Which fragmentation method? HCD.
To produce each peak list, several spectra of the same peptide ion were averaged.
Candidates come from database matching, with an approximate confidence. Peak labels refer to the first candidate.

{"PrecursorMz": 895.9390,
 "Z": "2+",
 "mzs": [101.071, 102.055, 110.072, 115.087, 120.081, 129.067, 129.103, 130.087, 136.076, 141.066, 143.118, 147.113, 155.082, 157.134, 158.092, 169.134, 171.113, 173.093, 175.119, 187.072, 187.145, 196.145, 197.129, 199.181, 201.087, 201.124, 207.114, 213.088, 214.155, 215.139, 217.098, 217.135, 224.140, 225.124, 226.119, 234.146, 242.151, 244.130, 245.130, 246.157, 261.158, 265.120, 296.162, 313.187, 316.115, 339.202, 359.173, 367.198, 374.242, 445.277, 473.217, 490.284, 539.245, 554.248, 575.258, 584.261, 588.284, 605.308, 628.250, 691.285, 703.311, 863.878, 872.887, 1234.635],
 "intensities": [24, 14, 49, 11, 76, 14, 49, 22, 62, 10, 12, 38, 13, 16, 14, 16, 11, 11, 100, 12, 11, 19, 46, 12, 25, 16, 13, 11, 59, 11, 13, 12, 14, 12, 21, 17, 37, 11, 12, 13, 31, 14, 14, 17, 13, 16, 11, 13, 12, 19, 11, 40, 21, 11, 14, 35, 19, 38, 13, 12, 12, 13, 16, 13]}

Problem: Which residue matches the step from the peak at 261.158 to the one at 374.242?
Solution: A difference of 113.084 is observed; it matches leucine or isoleucine (L/I), residue mass 113.084.

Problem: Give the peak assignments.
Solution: 147.113 = y1, 261.158 = y2, 374.242 = y3, 445.277 = y4, 1234.635 = y10, 242.151 = b2, 313.187 = b3, 129.103 = y1-18, 130.087 = y1-17, 244.130 = y2-17, 224.140 = b2-18, 225.124 = b2-17, 296.162 = b3-17, 539.245 = b5-18, 101.071 = a1, 214.155 = a2, 316.115 = AED internal, 359.173 = PFN internal, 473.217 = PFNN internal, 102.055 = immonium E, 120.081 = immonium F

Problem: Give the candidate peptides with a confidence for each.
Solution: QLAEDPFNNWV[+31.9898]ALNK - very high

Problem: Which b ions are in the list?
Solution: b2 and b3.

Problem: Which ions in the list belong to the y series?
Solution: y1, y2, y3, y4 and y10.